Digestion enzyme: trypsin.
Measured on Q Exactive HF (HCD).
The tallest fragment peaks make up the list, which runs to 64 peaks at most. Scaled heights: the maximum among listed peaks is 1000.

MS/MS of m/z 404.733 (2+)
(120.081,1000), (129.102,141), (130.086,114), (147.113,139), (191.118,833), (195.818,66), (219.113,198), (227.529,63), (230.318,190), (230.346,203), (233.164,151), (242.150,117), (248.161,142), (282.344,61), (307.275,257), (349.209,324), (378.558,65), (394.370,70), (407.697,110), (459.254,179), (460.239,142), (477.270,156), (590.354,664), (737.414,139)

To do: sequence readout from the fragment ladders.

Precursor at m/z 404.733 and 2+, hence neutral mass 807.451 Da.

y ions read from the C-terminal end; the starting point is water plus a proton (19.018):
y1 147.113: +128.095 = K
y2 248.161: +101.048 = T
y3 349.209: +101.048 = T
y4 477.270: +128.061 = Q
y5 590.354: +113.084 = L/I
y6 737.414: +147.060 = F
Between the last y ion and the whole peptide (MH+): 71.04 = A

The assignment is AFIQTTK, and calculation gives its mass as 807.449 Da. Caveat: nothing in these steps tells L from I.

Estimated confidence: firm
Peaks accounted for: 120.081 -> imm(F), 191.118 -> a(2), 590.354 -> y(5), 349.209 -> y(3), 219.113 -> b(2), 459.254 -> y(4)-H2O, 477.270 -> y(4), 248.161 -> y(2), 460.239 -> y(4)-NH3, 129.102 -> y(1)-H2O, 147.113 -> y(1), 737.414 -> y(6), 242.150 -> int. IQ, 130.086 -> y(1)-NH3